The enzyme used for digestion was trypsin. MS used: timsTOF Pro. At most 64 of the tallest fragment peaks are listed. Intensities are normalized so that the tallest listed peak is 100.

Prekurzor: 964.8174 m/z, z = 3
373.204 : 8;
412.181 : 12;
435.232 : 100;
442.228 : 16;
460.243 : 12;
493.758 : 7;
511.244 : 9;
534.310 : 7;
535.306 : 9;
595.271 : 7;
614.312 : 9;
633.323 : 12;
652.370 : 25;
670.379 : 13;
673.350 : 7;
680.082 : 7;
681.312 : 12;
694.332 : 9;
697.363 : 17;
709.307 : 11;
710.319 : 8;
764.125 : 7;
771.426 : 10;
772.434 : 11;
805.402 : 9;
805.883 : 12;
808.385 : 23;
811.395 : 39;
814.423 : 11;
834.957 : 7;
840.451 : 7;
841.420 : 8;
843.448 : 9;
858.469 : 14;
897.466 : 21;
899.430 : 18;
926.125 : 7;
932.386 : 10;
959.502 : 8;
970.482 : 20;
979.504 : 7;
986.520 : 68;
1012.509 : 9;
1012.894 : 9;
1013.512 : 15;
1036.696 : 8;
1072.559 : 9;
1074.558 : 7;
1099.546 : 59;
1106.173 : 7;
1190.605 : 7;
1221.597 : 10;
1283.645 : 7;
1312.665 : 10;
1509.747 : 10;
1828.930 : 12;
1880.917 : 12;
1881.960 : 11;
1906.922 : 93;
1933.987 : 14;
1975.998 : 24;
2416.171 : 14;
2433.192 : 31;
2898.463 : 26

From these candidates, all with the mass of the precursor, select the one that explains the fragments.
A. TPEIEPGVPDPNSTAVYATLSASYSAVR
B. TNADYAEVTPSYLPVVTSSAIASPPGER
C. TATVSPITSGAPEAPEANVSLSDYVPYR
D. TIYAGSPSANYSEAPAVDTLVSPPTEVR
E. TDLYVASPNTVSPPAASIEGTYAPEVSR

Choose C, TATVSPITSGAPEAPEANVSLSDYVPYR. Matching the b and y ions to the spectrum gives 0 for A, 1 for B, 19 for C, 0 for D and 2 for E.

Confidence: 99%
Fragment assignments:
- b4, 373.204
- internal-PEAN, 412.181
- y3, 435.232
- b5-H2O, 442.228
- b5, 460.243
- y4, 534.310
- internal-PEAPEA, 595.271
- b7-H2O, 652.370
- b7, 670.379
- y5, 697.363
- b8, 771.426
- y14 2+, 805.402
- b9-H2O, 840.451
- b9, 858.469
- b10-H2O, 897.466
- y7, 899.430
- b11, 986.520
- y8, 1012.509
- y9, 1099.546
- b14, 1283.645
- y11, 1312.665
- b16, 1509.747
- b20, 1880.917
- y17, 1906.922
- b21-H2O, 1975.998
- y23-NH3, 2416.171
- y23, 2433.192